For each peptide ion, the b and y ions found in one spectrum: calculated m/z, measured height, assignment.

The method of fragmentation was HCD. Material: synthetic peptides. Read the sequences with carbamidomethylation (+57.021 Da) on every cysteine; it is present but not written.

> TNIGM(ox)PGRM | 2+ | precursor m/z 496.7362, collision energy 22
[664.291, 1.00] [y6]
[216.098, 0.83] [b2]
[460.234, 0.65] [y4]
[777.375, 0.52] [y7]
[329.182, 0.21] [b3]
[389.191, 0.14] [y7(2+)]
[533.239, 0.13] [b5]
[607.269, 0.12] [y5]
[422.211, 0.06] [b8(2+)]
[446.212, 0.06] [y8(2+)]
[386.203, 0.05] [b4]
[891.418, 0.02] [y8]
[304.138, 0.01] [y5(2+)]
[363.181, 0.01] [y3]
[306.159, 0.01] [y2]
[843.414, 0.01] [b8]
[630.292, 0.01] [b6]
[150.058, 0.01] [y1]

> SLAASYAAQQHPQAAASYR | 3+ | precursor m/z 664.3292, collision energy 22
[664.329, 1.00] [y12(2+)]
[664.330, 1.00] [b7]
[824.895, 0.07] [y15(2+)]
[895.932, 0.06] [y17(2+)]
[699.847, 0.05] [y13(2+)]
[860.414, 0.05] [y16(2+)]
[781.379, 0.04] [y14(2+)]
[201.123, 0.04] [b2]
[272.160, 0.03] [b3]
[343.198, 0.01] [b4]
[564.781, 0.01] [y10(2+)]
[628.810, 0.01] [y11(2+)]
[593.293, 0.01] [b6]
[430.230, 0.01] [b5]
[863.426, 0.01] [b9]
[863.437, 0.01] [y8]
[175.119, 0.01] [y1]
[500.752, 0.01] [y9(2+)]

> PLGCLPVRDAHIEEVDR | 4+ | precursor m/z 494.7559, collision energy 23
[589.293, 1.00] [y15(3+)]
[626.988, 0.55] [y16(3+)]
[484.743, 0.31] [y8(2+)]
[608.816, 0.25] [b11(2+)]
[504.768, 0.22] [b9(2+)]
[647.299, 0.22] [y5]
[518.257, 0.14] [y4]
[486.922, 0.13] [b13(3+)]
[380.695, 0.11] [y6(2+)]
[406.213, 0.10] [b11(3+)]
[211.144, 0.10] [b2]
[601.302, 0.10] [b16(3+)]
[760.384, 0.07] [y6]
[718.368, 0.07] [y12(2+)]
[175.119, 0.06] [y1]
[443.908, 0.05] [b12(3+)]
[389.214, 0.04] [y3]
[529.936, 0.04] [b14(3+)]
[540.287, 0.04] [b10(2+)]
[570.286, 0.03] [y14(3+)]
[479.248, 0.02] [y12(3+)]
[1079.567, 0.02] [b10]
[774.910, 0.02] [y13(2+)]
[449.225, 0.01] [y7(2+)]
[268.166, 0.01] [b3]
[290.146, 0.01] [y2]
[428.196, 0.01] [b4]
[541.280, 0.01] [b5]
[516.943, 0.01] [y13(3+)]
[883.436, 0.01] [y15(2+)]
[854.925, 0.01] [y14(2+)]

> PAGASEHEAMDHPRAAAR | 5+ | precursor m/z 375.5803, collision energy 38
[389.725, 1.00] [y7(2+)]
[321.196, 0.67] [y6(2+)]
[175.119, 0.44] [y1]
[388.230, 0.29] [y4]
[612.799, 0.21] [y11(2+)]
[548.277, 0.18] [y10(2+)]
[226.119, 0.14] [b3]
[169.097, 0.12] [b2]
[317.193, 0.09] [y3]
[641.384, 0.06] [y6]
[512.759, 0.06] [y9(2+)]
[272.669, 0.06] [y5(2+)]
[325.648, 0.06] [b7(2+)]
[246.156, 0.06] [y2]
[390.170, 0.05] [b8(2+)]
[297.156, 0.05] [b4]
[447.239, 0.04] [y8(2+)]
[681.328, 0.04] [y12(2+)]
[454.555, 0.04] [y12(3+)]
[778.443, 0.03] [y7]
[893.470, 0.01] [y8]
[384.188, 0.01] [b5]
[260.153, 0.01] [y7(3+)]

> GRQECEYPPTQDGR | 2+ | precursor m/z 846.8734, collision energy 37
[232.140, 1.00] [y2]
[770.379, 0.62] [y7]
[923.368, 0.39] [b7]
[760.304, 0.33] [b6]
[1461.606, 0.24] [b12]
[933.442, 0.18] [y8]
[1222.516, 0.14] [y10]
[673.326, 0.11] [y6]
[175.119, 0.11] [y1]
[471.231, 0.11] [b4]
[214.130, 0.10] [b2]
[1062.485, 0.05] [y9]
[347.167, 0.04] [y3]
[1020.420, 0.04] [b8]
[342.188, 0.03] [b3]
[1218.521, 0.03] [b10]
[385.693, 0.03] [y7(2+)]
[1479.617, 0.03] [y12]
[1351.558, 0.03] [y11]
[818.363, 0.02] [y13(2+)]

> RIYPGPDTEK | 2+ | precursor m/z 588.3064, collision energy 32
[799.410, 1.00] [b7]
[433.256, 0.72] [b3]
[147.113, 0.62] [y1]
[377.203, 0.54] [y3]
[1029.500, 0.54] [b9]
[587.330, 0.51] [b5]
[743.357, 0.40] [y7]
[900.457, 0.29] [b8]
[276.155, 0.20] [y2]
[450.732, 0.12] [b8(2+)]
[589.283, 0.11] [y5]
[270.192, 0.09] [b2]
[646.304, 0.08] [y6]
[906.420, 0.07] [y8]
[530.309, 0.05] [b4]
[1019.504, 0.03] [y9]
[492.230, 0.03] [y4]
[684.383, 0.02] [b6]
[400.208, 0.02] [b7(2+)]
[294.169, 0.01] [b5(2+)]
[342.695, 0.01] [b6(2+)]
[515.254, 0.01] [b9(2+)]
[453.714, 0.01] [y8(2+)]
[372.182, 0.01] [y7(2+)]